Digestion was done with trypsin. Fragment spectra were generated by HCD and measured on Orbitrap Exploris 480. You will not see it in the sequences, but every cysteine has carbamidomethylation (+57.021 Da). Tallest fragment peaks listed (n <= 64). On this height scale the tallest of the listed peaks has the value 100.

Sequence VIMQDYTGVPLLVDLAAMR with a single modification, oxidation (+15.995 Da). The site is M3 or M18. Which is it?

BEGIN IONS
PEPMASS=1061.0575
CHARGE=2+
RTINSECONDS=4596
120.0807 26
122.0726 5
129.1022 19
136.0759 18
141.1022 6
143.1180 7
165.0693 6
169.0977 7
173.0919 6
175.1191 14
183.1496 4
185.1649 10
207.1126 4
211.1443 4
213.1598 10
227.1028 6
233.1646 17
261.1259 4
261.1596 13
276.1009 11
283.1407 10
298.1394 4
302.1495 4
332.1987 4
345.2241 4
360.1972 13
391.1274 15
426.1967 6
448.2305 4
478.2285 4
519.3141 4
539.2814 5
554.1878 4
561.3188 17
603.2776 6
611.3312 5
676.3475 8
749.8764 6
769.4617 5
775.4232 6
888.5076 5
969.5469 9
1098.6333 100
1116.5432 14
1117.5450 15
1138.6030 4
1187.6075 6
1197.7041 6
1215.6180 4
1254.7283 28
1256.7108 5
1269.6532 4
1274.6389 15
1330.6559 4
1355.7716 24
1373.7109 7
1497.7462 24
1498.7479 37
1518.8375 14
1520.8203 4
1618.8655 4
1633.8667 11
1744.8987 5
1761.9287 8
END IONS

The site that agrees with y10 at 1098.6333, y12 at 1254.7283 and y13 at 1355.7716 is M3 and not M18. The modification is located at M3, i.e. VIM(ox)QDYTGVPLLVDLAAMR.

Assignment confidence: secure
Identified fragments: 1098.6333 is y10 | 1254.7283 is y12 | 1355.7716 is y13 | 136.0759 is Imm-Y | 561.3188 is y5 | 391.1274 is M(ox)QD internal | 1518.8375 is y14 | 175.1191 is y1 | 360.1972 is b3 | 276.1009 is M(ox)Q internal | 1633.8667 is y15 | 213.1598 is b2 | 185.1649 is a2 | 1761.9287 is y16 | 676.3475 is y6 | 1197.7041 is y11 | 775.4232 is y7 | 603.2776 is b5 | 888.5076 is y8 | 539.2814 is b5-64 | 1744.8987 is b16 | 448.2305 is y4 | 261.1259 is IM(ox) internal | 1215.6180 is b11-18 | 211.1443 is PL internal | 332.1987 is a3 | 183.1496 is PL-28 internal